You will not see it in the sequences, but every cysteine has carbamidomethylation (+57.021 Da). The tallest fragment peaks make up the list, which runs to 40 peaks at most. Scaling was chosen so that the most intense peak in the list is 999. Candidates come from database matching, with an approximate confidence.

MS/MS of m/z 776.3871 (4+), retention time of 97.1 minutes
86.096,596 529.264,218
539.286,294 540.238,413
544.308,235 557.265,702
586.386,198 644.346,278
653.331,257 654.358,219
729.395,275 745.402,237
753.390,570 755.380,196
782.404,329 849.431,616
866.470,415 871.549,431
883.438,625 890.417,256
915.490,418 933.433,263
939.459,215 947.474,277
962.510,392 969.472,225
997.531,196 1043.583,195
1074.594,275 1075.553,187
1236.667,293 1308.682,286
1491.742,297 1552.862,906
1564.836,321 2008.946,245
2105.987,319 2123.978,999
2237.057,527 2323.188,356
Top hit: ASNQGVPVILDDQSDAGQAYSDAVDRLLGK, good, 90%
Calculated monoisotopic mass: 3101.5265 Da | Mass error: -2.3 ppm | Share of listed intensity explained: 52% | Backbone bonds with an ion: 11 of 29 | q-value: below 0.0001 | Precursor neutral mass: 3101.519 Da | Stretches of unproven order: A1-V6, P7-V8, S14-D15, A16-Q18, Y20-D22, A23-K30
Fragment matches:
86.096  imm L/I
540.238  b6-NH3
557.265  b6
654.358  y12++
753.390  b8
782.404  y15++
849.431  y24+++
866.470  b9
871.549  y8
883.438  y17++
947.474  y18++
1236.667  y11
2008.946  y19
2105.987  y20-H2O
2123.978  y20
2237.057  y21

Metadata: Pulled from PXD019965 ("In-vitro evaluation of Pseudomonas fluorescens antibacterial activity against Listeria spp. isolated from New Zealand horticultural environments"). The sample was obtained from Pseudomonas fluorescens. Sample conditions: material: cells; medium: BHI broth; time: 24 h growth; extract: whole-cell lysate, tryptic digest. The protein sample was treated with trypsin for digestion. Measurements were performed with TripleTOF 6600 as the instrument.